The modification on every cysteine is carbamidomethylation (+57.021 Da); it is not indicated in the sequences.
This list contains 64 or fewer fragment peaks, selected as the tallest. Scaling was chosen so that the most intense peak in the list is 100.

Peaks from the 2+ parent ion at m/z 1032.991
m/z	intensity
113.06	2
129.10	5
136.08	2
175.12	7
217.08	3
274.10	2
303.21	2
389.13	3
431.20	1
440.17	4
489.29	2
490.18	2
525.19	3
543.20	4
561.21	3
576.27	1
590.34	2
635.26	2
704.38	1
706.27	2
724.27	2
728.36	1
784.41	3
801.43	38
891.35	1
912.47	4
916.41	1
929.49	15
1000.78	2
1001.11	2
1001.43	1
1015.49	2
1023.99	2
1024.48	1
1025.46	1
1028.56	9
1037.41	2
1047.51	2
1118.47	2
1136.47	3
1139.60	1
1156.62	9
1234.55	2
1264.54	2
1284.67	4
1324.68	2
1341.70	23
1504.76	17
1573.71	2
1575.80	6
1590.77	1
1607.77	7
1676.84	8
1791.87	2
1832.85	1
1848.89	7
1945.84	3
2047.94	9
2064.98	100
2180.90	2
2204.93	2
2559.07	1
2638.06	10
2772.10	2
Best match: SEGDTAYGQQVQPNTWKR
Est. probability: 0.99
Modifications: none
Elemental formula: C88H133N27O31
Bond coverage: 16 of 17
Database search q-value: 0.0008
Matched peaks:
113.06	2	n/a
129.10	5	n/a
136.08	2	immonium Y
175.12	7	y1+
217.08	3	b2+
274.10	2	b3+
303.21	2	y2+
389.13	3	b4+
431.20	1	n/a
440.17	4	n/a
489.29	2	y3+
490.18	2	b5+
525.19	3	n/a
543.20	4	b6-H2O+
561.21	3	b6+
576.27	1	n/a
590.34	2	y4+
635.26	2	n/a
704.38	1	y5+
706.27	2	b7-H2O+
724.27	2	b7+
728.36	1	n/a
784.41	3	y6-NH3+
801.43	38	y6+
891.35	1	b9-H2O+
912.47	4	y7-NH3+
916.41	1	n/a
929.49	15	y7+
1000.78	2	n/a
1001.11	2	n/a
1001.43	1	n/a
1015.49	2	n/a
1023.99	2	parent-H2O++
1024.48	1	parent-NH3++
1025.46	1	n/a
1028.56	9	y8+
1037.41	2	b10+
1047.51	2	n/a
1118.47	2	b11-H2O+
1136.47	3	b11+
1139.60	1	y9-NH3+
1156.62	9	y9+
1234.55	2	n/a
1264.54	2	b12+
1284.67	4	y10+
1324.68	2	y11-NH3+
1341.70	23	y11+
1504.76	17	y12+
1573.71	2	n/a
1575.80	6	y13+
1590.77	1	n/a
1607.77	7	n/a
1676.84	8	y14+
1791.87	2	y15+
1832.85	1	n/a
1848.89	7	y16+
1945.84	3	n/a
2047.94	9	n/a
2064.98	100	parent+
2180.90	2	n/a
2204.93	2	n/a
2559.07	1	n/a
2638.06	10	n/a
2772.10	2	n/a

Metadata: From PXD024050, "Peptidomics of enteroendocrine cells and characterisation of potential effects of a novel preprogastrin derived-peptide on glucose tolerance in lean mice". Source organism: Mus musculus. Keep in mind that nobody digested this sample with a protease before measuring it. Run on Q Exactive.